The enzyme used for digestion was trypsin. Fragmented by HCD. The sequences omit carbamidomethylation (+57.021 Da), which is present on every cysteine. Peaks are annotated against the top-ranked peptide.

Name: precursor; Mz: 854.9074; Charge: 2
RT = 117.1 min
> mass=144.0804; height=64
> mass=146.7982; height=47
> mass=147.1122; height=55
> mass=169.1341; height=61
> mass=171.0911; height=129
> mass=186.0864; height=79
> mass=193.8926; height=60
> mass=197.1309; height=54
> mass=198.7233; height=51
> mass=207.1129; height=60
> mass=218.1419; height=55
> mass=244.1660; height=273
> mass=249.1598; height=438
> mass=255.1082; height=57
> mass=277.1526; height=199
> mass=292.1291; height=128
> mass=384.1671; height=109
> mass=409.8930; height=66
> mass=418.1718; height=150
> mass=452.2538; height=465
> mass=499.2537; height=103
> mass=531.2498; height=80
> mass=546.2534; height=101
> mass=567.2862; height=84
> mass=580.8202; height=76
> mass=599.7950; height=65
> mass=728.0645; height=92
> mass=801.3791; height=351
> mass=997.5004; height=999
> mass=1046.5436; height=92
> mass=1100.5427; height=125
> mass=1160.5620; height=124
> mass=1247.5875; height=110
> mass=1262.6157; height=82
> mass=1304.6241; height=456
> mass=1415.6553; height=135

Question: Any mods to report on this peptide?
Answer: No reportable modification.

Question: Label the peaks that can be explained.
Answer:
147.1122 → y1
169.1341 → int. PV-CO
186.0864 → int. QG
197.1309 → int. PV
249.1598 → a2
277.1526 → b2
292.1291 → int. YQ
452.2538 → y4
499.2537 → y9²⁺
531.2498 → b5-H2O
546.2534 → int. PVSFD
567.2862 → y5
801.3791 → y7
997.5004 → y9
1160.5620 → y10
1247.5875 → y11
1304.6241 → y12
1415.6553 → y13-NH3

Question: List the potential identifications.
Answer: {"IYQGSYPVSFDGFTK": "fairly high"}

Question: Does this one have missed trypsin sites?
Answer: There are none.

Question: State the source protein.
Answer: Methyltransferase (Bd0383, Q6MQS7, Bdellovibrio bacteriovorus), residues 221 to 235.

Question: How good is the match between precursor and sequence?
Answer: A theoretical m/z of 854.9145 puts the error at -8.3 ppm.

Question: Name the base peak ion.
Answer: The signal at m/z 997.5004 corresponds to y9, namely the last 9 residues (PVSFDGFTK), charge 1+.